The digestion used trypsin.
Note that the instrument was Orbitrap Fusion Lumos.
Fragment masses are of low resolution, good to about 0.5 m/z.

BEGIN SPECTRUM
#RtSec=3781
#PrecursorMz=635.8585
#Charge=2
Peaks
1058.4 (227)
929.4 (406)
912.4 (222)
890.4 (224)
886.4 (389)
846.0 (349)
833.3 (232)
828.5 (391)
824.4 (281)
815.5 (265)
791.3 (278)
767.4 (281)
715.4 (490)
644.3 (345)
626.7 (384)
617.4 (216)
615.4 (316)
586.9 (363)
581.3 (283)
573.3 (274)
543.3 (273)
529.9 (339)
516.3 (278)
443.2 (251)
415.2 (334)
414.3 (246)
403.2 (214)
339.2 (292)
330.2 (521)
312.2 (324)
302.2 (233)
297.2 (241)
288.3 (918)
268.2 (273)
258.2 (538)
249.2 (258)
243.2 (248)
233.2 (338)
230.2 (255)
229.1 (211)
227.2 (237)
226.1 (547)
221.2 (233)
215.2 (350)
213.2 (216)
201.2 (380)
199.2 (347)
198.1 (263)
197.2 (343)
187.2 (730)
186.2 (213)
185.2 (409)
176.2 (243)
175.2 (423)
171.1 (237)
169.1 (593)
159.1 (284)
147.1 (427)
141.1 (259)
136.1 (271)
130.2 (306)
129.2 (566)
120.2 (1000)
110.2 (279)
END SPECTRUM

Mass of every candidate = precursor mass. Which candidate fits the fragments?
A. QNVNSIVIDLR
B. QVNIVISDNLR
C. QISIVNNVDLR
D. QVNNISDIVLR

Option A, QNVNSIVIDLR. Matched b and y ion counts: 9 for A, 4 for B, 4 for C and 5 for D.

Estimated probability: 99%
Peaks accounted for: y1 = 175.2 | a2 = 215.2 | b2-NH3 = 226.1 | b2 = 243.2 | y2 = 288.3 | y3 = 403.2 | y4 = 516.3 | b5 = 543.3 | y5 = 615.4 | p-H2O^2+ = 626.7 | y7 = 815.5 | y8 = 929.4